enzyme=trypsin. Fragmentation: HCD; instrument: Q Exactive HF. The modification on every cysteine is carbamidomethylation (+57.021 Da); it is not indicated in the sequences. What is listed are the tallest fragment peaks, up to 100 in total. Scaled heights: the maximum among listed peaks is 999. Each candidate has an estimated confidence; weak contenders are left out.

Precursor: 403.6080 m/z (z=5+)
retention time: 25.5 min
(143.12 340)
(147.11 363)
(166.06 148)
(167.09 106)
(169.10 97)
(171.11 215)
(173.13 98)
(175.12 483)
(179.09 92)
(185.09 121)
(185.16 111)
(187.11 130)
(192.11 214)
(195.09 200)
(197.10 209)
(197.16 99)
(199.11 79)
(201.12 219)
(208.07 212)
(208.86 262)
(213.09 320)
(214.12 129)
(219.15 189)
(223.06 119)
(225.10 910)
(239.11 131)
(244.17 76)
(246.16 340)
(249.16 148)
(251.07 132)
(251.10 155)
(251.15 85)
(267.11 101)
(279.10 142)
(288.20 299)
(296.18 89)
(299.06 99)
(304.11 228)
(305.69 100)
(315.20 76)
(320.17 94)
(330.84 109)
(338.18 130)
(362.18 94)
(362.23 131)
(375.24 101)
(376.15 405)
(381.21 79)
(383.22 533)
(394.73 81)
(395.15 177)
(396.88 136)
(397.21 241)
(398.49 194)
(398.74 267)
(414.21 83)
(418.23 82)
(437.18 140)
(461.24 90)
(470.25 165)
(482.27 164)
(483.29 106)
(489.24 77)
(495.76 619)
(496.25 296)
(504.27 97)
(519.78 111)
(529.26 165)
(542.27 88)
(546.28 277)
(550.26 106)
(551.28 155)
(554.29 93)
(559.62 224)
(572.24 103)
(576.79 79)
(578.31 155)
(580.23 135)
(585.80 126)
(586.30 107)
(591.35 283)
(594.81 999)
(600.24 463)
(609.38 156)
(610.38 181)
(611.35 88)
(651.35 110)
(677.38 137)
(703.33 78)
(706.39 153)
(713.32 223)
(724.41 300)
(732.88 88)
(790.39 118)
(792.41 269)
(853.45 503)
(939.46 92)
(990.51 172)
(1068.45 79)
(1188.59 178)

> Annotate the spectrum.
175.12 y1, 246.16 y2, 383.22 y3, 192.11 y3^2, 609.38 y5, 724.41 y6, 853.45 y7, 990.51 y8, 495.76 y8^2, 330.84 y8^3, 546.28 y9^2, 1188.59 y10, 594.81 y10^2, 396.88 y10^3, 651.35 y11^2, 732.88 y12^2, 790.39 y13^2, 559.62 y14^3, 201.12 b2, 338.18 b3, 550.26 b5, 713.32 b6, 706.39 y6-H2O, 418.23 y7-H2O^2, 585.80 y10-H2O^2, 586.30 y10-NH3^2, 320.17 b3-H2O, 173.13 a2, 376.15 PDY internal, 437.18 SHPD internal, 489.24 PDYI internal

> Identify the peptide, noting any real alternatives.
  LSHPDYIPTHEDILHAR | almost certain, 99%

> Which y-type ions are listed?
y1, y2, y3, y5, y6, y7, y8, y9, y10, y11, y12, y13 and y14.